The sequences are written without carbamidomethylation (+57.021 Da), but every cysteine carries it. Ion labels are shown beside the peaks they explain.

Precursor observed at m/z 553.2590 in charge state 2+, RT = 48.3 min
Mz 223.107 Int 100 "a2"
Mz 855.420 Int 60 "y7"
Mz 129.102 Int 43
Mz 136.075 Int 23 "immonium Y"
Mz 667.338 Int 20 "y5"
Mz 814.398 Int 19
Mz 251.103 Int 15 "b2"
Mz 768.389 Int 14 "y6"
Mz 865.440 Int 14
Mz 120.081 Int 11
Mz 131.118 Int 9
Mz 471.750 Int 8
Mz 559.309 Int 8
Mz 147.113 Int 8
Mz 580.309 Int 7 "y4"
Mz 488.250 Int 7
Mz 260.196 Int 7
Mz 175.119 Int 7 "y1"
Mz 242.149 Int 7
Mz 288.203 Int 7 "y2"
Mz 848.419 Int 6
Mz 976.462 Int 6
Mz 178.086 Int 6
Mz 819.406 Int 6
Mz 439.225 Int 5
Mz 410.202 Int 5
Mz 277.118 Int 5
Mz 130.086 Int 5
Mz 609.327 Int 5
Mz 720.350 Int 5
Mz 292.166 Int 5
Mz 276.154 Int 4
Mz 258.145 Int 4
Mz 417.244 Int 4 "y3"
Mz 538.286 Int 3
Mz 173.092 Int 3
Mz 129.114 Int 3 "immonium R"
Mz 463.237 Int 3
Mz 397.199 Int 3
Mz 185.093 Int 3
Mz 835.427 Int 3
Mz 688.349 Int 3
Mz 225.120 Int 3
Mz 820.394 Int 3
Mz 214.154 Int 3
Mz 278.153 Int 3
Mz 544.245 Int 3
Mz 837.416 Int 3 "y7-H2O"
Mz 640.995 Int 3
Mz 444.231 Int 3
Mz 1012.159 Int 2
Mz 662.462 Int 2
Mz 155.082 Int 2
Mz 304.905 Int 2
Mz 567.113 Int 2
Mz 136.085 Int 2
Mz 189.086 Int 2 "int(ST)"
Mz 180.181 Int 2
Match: SYSTSYELR
Reliability: 99%
Theoretical neutral mass: 1104.5088 Da
Share of listed intensity explained: 50%
Bonds covered: 7 of 8
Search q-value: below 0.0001
Measured neutral mass: 1104.503 Da
Order not fixed by the main ion series: S1-Y2

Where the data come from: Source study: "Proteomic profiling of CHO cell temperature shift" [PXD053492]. The sample is from Cricetulus griseus. Conditions of this sample: strain: CHO-K1 (monoclonal antibody producing); material: cells; medium: SFM-II; treatment: temperature shift to 31 °C. The sample was digested using trypsin. Recorded with HCD fragmentation (instrument: Orbitrap Eclipse).